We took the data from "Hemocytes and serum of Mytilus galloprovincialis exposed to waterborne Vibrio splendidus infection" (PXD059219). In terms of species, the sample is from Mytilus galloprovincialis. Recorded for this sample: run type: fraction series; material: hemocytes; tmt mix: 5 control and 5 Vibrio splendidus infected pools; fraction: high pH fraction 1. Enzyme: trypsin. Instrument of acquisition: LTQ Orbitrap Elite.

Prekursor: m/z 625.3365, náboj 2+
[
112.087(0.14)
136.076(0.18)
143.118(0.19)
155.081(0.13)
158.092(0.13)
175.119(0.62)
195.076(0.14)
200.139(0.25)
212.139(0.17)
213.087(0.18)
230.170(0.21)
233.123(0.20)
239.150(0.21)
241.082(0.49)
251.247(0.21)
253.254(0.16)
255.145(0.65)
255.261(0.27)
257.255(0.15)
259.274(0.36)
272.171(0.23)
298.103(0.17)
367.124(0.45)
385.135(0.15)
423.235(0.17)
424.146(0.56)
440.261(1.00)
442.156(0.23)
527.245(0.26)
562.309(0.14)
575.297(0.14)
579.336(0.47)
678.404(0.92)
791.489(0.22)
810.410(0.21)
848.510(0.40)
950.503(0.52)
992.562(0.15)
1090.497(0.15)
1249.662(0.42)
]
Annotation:
R-NH3 immonium 112.09
y1-NH3 158.09
y1 175.12
a2 213.09
b2 241.08
y2-NH3 255.15
y2 272.17
b3 298.10
b4-H2O 367.12
b4 385.14
y4-NH3 423.24
b5-H2O 424.15
y4 440.26
b5 442.16
y5-NH3 579.34
y6-NH3 678.40
y7-NH3 791.49
b8 810.41
y8-NH3 848.51
y10-NH3 992.56
p 1249.66
Peptide call: [Gln->pyro-Glu]-QEGSGIVRPAPR (99%)
Mods: cyclisation to pyroglutamate on the N-terminus
Elemental formula: C53H88N18O17
Theoretical neutral mass: 1248.6575 Da
Matched intensity: 66%
Bonds covered: 7 of 11
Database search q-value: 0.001
Taxon: Mytilus galloprovincialis
Observed mass: 1248.658 Da
Residues the ladder does not order: Q1-E2, I6-R8, P9-A10